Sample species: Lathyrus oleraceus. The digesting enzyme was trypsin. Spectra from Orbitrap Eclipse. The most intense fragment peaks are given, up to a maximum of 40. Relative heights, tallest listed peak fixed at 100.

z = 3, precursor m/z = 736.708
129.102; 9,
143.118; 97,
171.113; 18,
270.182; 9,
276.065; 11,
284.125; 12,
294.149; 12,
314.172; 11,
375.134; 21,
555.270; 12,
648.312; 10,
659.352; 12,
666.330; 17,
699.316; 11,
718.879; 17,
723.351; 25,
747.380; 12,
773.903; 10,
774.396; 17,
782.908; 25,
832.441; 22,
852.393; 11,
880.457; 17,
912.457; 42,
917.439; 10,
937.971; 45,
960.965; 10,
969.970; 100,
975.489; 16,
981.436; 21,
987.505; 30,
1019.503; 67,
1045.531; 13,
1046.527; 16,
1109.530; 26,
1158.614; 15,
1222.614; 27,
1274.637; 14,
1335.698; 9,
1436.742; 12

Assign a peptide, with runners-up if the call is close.
GIVDC[+57.0215]VQTIIKEEGPGAFM[+15.9949]K
Probability correct: 0.99
Close rivals: none

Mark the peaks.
{"y1-H2O": 129.102, "a2": 143.118, "b2": 171.113, "b3": 270.182, "internal DC[+57.0215]": 276.065, "internal EGP": 284.125, "y2": 294.149, "internal VDC[+57.0215]": 375.134, "y10²⁺": 555.270, "y12-H2O²⁺": 659.352, "y6": 666.330, "y13²⁺": 718.879, "y7": 723.351, "y14-H2O²⁺": 773.903, "y14-NH3²⁺": 774.396, "y14²⁺": 782.908, "y15²⁺": 832.441, "y8": 852.393, "y16-CH4SO²⁺": 880.457, "y16²⁺": 912.457, "y9-CH4SO": 917.439, "y17-CH4SO²⁺": 937.971, "y17-H2O²⁺": 960.965, "y17²⁺": 969.970, "y9": 981.436, "y18-CH4SO²⁺": 987.505, "y18²⁺": 1019.503, "y10-CH4SO": 1045.531, "y10-CH4SO isotope": 1046.527, "y10": 1109.530, "y11-CH4SO": 1158.614, "y11": 1222.614, "y12": 1335.698, "y13": 1436.742}

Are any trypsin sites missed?
The enzyme failed to cut after K11, giving a count of 1.

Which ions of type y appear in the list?
y2, y6, y7, y8, y9, y10, y11, y12, y13, y14, y15, y16, y17 and y18.